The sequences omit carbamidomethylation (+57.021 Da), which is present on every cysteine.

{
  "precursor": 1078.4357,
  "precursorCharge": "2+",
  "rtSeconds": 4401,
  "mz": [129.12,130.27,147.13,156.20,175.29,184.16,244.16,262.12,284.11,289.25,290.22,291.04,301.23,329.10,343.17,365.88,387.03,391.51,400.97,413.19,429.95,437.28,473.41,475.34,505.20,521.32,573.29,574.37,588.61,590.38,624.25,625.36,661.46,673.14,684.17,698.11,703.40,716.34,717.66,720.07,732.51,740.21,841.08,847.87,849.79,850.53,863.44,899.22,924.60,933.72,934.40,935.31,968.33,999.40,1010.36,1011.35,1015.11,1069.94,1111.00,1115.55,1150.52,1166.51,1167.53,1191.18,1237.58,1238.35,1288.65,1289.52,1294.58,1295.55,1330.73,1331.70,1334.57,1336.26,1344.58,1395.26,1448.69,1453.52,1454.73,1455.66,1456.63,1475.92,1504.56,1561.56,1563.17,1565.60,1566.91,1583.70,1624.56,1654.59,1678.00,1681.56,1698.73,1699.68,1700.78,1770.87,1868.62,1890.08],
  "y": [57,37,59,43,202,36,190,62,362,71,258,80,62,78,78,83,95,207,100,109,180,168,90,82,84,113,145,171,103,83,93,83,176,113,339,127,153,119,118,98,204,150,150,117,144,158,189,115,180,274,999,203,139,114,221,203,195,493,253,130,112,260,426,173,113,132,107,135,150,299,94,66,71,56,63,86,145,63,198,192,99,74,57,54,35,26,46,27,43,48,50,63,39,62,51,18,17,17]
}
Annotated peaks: 175.29 -> y1 +R; 437.28 -> y3 +FD; 574.37 -> y4 +H; 661.46 -> y5 +S; 732.51 -> y6 +A; 863.44 -> y7 +M; 1010.36 -> y8 +F; 1166.51 -> y10 +GV; 1237.58 -> y11 +A; 1294.58 -> y12 +G; 1454.73 -> y13 +C; 1583.70 -> y14 +E; 1698.73 -> y15 +D; 387.03 -> b3 +ECP; 573.29 -> b5 +AD; 1566.91 -> y14-NH3; 684.17 -> b6-H2O; 262.12 -> a2; 290.22 -> y2 or b2; 1455.66 -> y13 isotope
Sequence: ECPADECGAGVFMASHFDR (secure, 99%)
Mods: only the fixed ones
Elemental formula: C89H130N26O31S3
Calculated monoisotopic mass: 2154.8557 Da
Precursor mass error: +0.5 ppm
Intensity explained: 24%
Backbone bonds with an ion: 14 of 18
Order not fixed by the main ion series: E1-P3, G10-V11, F17-D18

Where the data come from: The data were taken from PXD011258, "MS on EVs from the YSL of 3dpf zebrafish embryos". Organism: Danio rerio. Digest: trypsin. Acquisition details: instrument LTQ Orbitrap, fragmentation HCD. Low-resolution MS/MS; allow 0.5 m/z on fragment masses.